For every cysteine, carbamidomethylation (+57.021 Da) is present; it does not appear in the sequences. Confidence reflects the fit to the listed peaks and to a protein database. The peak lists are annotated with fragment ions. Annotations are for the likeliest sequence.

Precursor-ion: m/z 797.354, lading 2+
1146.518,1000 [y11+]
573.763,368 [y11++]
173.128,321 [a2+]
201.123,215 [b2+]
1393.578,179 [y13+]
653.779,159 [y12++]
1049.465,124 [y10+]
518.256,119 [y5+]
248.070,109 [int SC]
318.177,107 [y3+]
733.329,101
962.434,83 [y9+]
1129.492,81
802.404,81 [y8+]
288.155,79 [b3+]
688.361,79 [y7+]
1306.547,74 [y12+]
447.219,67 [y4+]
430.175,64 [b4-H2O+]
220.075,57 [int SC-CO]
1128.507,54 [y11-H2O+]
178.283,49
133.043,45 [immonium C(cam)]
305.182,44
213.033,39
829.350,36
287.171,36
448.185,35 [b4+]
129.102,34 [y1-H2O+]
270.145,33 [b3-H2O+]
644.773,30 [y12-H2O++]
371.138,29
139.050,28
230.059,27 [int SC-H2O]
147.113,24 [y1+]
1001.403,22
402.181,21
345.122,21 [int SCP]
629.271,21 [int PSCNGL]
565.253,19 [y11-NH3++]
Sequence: SISCPSCNGLAEGNK (confidence 0.99)
Modifications: only the fixed ones
Calculated mass: 1592.6923 Da
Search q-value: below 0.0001
Protein match: Teneurin-2 (TENM2, Q9NT68)
Species: Homo sapiens
Observed mass: 1592.693 Da
Stretches of unproven order: S1-I2, G9-L10, G13-N14

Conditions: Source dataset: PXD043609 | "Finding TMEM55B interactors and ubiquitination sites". In terms of species, the sample is from Homo sapiens. Experimental condition: strain: U2OS; material: cells; genotype: overexpression of TMEM55B-GFP; extract: GFP immunoprecipitation, gel bands. Protease: trypsin. Spectra from Orbitrap Fusion Lumos, fragmentation method HCD.